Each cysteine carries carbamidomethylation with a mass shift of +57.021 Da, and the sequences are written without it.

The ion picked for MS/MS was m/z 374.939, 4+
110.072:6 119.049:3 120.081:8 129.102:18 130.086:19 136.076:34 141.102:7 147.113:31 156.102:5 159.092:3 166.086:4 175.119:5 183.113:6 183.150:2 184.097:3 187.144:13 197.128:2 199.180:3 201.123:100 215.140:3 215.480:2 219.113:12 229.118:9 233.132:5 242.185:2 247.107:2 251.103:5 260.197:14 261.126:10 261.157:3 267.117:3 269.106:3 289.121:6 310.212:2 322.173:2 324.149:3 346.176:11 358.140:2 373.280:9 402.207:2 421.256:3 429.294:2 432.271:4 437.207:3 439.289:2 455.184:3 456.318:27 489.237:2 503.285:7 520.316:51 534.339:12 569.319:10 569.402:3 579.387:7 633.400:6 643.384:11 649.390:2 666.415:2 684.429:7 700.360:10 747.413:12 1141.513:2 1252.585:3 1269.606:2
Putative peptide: NIKDYYMHWVK
Est. probability: 0.99
Also possible: none
Explained intensity: 24%; Bonds covered: 5 of 10; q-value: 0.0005; Specificity: one end was not made by the enzyme; Residues whose order the peaks leave open: N1-I2, D4-Y6, H8-V10
Matched peaks: 110.07 is imm(H) | 129.10 is y1-H2O | 130.09 is y1-NH3 | 136.08 is imm(Y) | 147.11 is y1 | 159.09 is imm(W) | 455.18 is internal MHW | 569.32 is y4 | 700.36 is y5 | 1141.51 is y8 | 1252.59 is y9-NH3 | 1269.61 is y9

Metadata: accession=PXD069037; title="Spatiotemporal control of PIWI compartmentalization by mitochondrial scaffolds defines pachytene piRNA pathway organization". In terms of species, the sample is from Mus musculus. Experimental condition: material: testis; genotype: wild type; time: adult; extract: immunoprecipitate. The proteins had been digested by trypsin. Instrument used: Q Exactive. Peaks come from MaxQuant's processed lists, in which most multiply charged fragments are given as 1+.